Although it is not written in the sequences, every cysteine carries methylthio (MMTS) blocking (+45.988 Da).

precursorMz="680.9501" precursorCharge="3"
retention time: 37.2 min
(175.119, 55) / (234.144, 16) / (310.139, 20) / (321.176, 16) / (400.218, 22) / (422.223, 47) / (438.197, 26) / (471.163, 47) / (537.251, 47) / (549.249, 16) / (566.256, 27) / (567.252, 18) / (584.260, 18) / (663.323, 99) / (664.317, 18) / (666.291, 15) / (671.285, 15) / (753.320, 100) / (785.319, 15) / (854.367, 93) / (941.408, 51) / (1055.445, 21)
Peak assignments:
- y2, 234.144
- y3, 321.176
- y4, 422.223
- b4, 471.163
- y5, 537.251
- y6, 666.291
- b6, 671.285
- y7, 753.320
- b7, 785.319
- y8, 854.367
- y9, 941.408
- y10, 1055.445
Candidate sequences:
* DSMHISNSNNSTSEDTSSK	firm, 99%
Modified residues: none
Molecular formula: C77H125N25O38S
Calculated monoisotopic mass: 2039.8338 Da
Explained intensity: 60%
Observed mass: 2039.828 Da
Order not shown by the fragments: D1-H4, I5-S6, S8-N9, S18-K19

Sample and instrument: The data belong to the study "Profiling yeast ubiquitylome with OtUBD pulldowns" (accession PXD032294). The biological source of the sample is Saccharomyces cerevisiae. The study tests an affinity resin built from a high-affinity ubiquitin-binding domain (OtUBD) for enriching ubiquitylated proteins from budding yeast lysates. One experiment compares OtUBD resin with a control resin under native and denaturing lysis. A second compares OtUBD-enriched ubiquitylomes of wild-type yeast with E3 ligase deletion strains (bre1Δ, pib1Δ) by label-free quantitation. The sample: material: whole cell lysate, affinity pulldown eluate; medium: YPD; time: mid-exponential phase. The proteins underwent trypsin digestion. The instrument in this experiment was Q Exactive.